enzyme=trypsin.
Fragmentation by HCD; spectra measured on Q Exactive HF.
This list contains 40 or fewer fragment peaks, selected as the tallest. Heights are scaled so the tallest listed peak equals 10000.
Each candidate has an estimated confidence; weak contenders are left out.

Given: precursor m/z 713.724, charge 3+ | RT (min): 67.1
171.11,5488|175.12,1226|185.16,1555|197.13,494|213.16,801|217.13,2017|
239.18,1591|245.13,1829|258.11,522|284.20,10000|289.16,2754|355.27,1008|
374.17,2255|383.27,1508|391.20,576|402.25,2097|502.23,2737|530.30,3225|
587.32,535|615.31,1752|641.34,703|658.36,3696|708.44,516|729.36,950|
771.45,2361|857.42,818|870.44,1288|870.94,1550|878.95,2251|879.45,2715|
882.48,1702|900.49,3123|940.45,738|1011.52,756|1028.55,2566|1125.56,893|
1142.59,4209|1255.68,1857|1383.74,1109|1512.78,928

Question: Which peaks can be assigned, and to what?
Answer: 175.12 -> y1, 289.16 -> y2, 402.25 -> y3, 530.30 -> y4, 658.36 -> y5, 771.45 -> y6, 900.49 -> y7, 1028.55 -> y8, 1142.59 -> y9, 1255.68 -> y10, 1383.74 -> y11, 1512.78 -> y12, 878.95 -> y14++, 171.11 -> b2, 284.20 -> b3, 383.27 -> b4, 641.34 -> y5-NH3, 882.48 -> y7-H2O, 1011.52 -> y8-NH3, 1125.56 -> y9-NH3, 870.44 -> y14-NH3++, 355.27 -> a4, 185.16 -> internal VI-CO, 197.13 -> internal VP, 213.16 -> internal VI, 217.13 -> internal PF-CO, 245.13 -> internal PF, 258.11 -> internal EQ, 374.17 -> internal PFE, 502.23 -> internal PFEQ, 615.31 -> internal PFEQL, 729.36 -> internal PFEQLN, 870.94 -> y14-NH3++ iso1, 879.45 -> y14++ iso1

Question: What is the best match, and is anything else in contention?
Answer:
1) AVIVPFEQLNQT[Formyl]LQQINR - high, 90%